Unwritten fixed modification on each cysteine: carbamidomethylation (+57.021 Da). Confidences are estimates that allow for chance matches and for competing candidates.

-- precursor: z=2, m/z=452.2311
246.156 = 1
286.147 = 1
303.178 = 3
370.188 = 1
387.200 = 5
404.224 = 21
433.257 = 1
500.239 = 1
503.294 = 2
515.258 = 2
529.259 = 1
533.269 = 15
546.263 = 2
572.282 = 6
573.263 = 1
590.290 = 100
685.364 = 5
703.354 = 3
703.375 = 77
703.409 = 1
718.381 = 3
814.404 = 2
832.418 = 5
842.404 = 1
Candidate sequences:
  AELGETGAR, 99%
Share of listed intensity explained: 93%; Cleavages seen: 7 of 8; From protein: 3-methylmercaptopropionyl-CoA dehydrogenase (BruAb1_0435, Q57EV3); Neutral mass: 902.448 Da; Order not fixed by the main ion series: A8-R9
Peak assignments:
246.156 y2+
303.178 y3+
404.224 y4+
533.269 y5+
590.290 y6+
703.375 y7+
832.418 y8+
500.239 b5+
387.200 y4-NH3+
515.258 y5-H2O+
572.282 y6-H2O+
573.263 y6-NH3+
685.364 y7-H2O+
814.404 y8-H2O+

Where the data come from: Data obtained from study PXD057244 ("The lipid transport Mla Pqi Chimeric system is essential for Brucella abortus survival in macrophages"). Species of origin: Brucella abortus. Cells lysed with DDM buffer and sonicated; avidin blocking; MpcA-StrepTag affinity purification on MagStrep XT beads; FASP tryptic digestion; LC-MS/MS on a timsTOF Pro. Sample details: material: cell lysate; extract: Strep-tag affinity pull-down of MpcA (MagStrep XT beads). The peptides come from proteins digested with trypsin. The instrument used was timsTOF Pro.